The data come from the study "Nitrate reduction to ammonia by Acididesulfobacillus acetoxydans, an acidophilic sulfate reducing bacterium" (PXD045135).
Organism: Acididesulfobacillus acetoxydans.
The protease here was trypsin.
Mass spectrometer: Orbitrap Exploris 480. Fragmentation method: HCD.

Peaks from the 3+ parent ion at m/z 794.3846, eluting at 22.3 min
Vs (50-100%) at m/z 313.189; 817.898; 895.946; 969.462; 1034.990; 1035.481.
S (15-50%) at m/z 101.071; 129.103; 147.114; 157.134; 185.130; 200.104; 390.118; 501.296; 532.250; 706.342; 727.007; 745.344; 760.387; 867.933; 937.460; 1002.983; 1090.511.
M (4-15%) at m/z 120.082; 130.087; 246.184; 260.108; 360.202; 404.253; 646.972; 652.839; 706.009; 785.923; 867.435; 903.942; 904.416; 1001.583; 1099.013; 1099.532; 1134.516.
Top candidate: IAQMM(ox)GVDTNGMDERGAALSAVK [98%]
Chemical formula: C96H165N29O35S3
Monoisotopic mass: 2380.1185 Da
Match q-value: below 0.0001
Order not fixed by the main ion series: I1-A2, T9-N10, G11-D13, E14-L19, S20-A21
Peak labels: immonium Q (101.071) | y1-H2O (129.103) | y1-NH3 (130.087) | y1 (147.114) | a2 (157.134) | b2 (185.130) | internal-AQ (200.104) | y2 (246.184) | internal-QM (260.108) | b3 (313.189) | y4 (404.253) | y10(2+) (501.296) | y13(2+) (652.839) | y15(2+) (760.387) | y16(2+) (817.898) | y17(2+) (867.435) | y17(2+) isotope (867.933) | y18(2+) (895.946) | y19-CH4SO(2+) (937.460) | y19(2+) (969.462) | y10 (1001.583) | y20-CH4SO(2+) (1002.983) | y20(2+) (1034.990) | y21(2+) (1099.013)